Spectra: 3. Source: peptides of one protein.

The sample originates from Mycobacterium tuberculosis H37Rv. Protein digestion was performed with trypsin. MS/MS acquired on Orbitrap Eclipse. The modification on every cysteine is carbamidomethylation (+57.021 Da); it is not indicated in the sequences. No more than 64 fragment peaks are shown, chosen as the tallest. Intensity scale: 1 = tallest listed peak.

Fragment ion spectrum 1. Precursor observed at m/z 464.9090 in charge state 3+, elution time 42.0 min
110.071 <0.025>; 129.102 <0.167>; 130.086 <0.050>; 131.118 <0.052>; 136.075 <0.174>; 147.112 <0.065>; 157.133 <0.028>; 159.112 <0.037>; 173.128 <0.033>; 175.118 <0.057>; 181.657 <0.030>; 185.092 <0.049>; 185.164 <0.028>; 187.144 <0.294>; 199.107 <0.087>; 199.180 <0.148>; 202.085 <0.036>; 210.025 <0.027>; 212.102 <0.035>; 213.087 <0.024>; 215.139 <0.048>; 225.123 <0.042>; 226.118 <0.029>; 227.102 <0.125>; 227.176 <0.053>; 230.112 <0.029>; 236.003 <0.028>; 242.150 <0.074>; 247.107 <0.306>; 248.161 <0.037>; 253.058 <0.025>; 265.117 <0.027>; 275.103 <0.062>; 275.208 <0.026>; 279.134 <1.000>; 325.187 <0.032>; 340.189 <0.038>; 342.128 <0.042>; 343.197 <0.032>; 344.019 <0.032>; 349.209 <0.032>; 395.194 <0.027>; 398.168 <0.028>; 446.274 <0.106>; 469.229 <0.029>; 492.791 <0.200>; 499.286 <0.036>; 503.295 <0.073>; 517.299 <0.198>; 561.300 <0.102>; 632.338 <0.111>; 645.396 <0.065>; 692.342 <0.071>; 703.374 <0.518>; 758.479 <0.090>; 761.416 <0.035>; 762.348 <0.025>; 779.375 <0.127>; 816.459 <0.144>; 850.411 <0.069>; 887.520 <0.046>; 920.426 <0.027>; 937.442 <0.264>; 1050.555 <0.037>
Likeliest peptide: IQTISASMDGNKK, probability 0.99
Peak identities:
ion	m/z
y(9)	937.442
y(1)-H2O	129.102
y(7)	779.375
y(4)	446.274
y(5)	561.300
b(2)	242.150
y(6)	692.342
y(8)	850.411
y(1)	147.112
y(1)-NH3	130.086
b(2)-NH3	225.123
b(3)-H2O	325.187
b(3)	343.197
y(9)++	469.229
y(2)	275.208
y(7)-NH3	762.348
Another precursor seems to contribute: EYDPELKPATTK [z=3] - y(2) 248.161, y(3) 349.209, y(5) 517.299, y(6) 645.396, y(7) 758.479, y(8) 887.520

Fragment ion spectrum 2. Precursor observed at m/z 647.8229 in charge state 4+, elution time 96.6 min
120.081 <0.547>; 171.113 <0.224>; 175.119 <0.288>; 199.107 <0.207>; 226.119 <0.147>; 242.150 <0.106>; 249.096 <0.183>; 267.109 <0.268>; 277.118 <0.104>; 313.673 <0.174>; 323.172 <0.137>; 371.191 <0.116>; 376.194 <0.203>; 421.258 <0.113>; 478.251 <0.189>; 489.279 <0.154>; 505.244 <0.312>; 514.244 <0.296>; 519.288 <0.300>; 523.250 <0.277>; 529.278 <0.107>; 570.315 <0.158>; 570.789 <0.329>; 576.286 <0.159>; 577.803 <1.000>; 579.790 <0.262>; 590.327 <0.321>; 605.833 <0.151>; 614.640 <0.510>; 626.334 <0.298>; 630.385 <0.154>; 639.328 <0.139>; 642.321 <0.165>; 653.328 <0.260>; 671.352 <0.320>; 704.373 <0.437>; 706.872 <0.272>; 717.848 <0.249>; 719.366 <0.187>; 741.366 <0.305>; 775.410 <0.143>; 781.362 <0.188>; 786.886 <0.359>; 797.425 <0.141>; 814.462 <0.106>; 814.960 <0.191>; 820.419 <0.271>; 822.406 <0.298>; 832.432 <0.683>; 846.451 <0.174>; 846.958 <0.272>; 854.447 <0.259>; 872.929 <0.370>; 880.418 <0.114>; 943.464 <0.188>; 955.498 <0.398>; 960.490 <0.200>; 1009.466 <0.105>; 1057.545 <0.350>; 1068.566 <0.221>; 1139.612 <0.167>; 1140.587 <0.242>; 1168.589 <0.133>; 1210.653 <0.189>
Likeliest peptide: EHPMHVGGLSLFEPPQGAGPEFVR, probability 0.99
Peak identities:
ion	m/z
y(11)++	577.803
y(8)	832.432
F immonium	120.081
y(6)	704.373
y(10)	1057.545
b(11)-H2O++	570.789
b(10)-H2O++	514.244
y(1)	175.119
b(10)++	523.250
y(23)+++	820.419
b(2)	267.109
b(11)++	579.790
b(12)++	653.328
b(13)++	717.848
GL internal	171.113
y(9)	960.490
y(9)-NH3	943.464
b(2)-H2O	249.096
y(12)++	642.321
PQ internal	226.119
y(7)	775.410
PPQ internal	323.172
y(3)	421.258
y(10)++	529.278
FE internal	277.118

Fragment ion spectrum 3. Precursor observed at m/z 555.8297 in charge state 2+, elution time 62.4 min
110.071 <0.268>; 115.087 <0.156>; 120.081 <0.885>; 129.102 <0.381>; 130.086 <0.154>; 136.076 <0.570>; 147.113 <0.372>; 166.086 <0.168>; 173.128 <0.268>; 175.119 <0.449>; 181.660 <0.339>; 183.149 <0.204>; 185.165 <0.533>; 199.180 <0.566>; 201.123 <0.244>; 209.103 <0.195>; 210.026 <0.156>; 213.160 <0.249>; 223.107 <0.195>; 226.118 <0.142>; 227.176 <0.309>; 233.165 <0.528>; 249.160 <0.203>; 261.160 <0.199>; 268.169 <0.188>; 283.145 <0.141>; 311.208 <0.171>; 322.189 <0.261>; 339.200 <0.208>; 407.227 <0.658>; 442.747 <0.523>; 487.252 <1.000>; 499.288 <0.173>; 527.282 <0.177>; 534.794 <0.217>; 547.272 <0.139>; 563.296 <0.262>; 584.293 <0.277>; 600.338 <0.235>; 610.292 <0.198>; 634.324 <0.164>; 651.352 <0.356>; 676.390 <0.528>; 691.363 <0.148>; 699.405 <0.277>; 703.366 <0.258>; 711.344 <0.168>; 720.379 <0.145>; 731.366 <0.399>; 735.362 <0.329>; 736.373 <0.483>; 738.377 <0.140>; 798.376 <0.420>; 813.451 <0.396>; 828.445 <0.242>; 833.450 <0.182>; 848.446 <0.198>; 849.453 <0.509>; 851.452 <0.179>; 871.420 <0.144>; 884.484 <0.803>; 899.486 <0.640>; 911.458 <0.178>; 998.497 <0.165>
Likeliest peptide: LLAHLESSLK, probability 0.99
Peak identities:
ion	m/z
y(8)	884.484
y(7)++	407.227
a(2)	199.180
y(6)	676.390
y(8)++	442.747
y(7)	813.451
y(1)-H2O	129.102
y(1)	147.113
b(2)	227.176
H immonium	110.071
LAH internal	322.189
b(6)++	339.200
b(8)-H2O	833.450
y(9)++	499.288
y(1)-NH3	130.086
Another precursor seems to contribute: VLAEVLPQDK [z=2] - b(2) 213.160, y(4) 487.252, y(5) 600.338, y(6) 699.405, y(7) 828.445, y(8) 899.486

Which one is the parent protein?
Probable diacyglycerol O-acyltransferase tgs2 (tgs2, P9WKC7).

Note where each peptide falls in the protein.
EHPMHVGGLSLFEPPQGAGPEFVR (18-41), IQTISASMDGNKK (324-336), LLAHLESSLK (437-446).

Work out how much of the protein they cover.
Out of 454 residues, 47; that is 10%.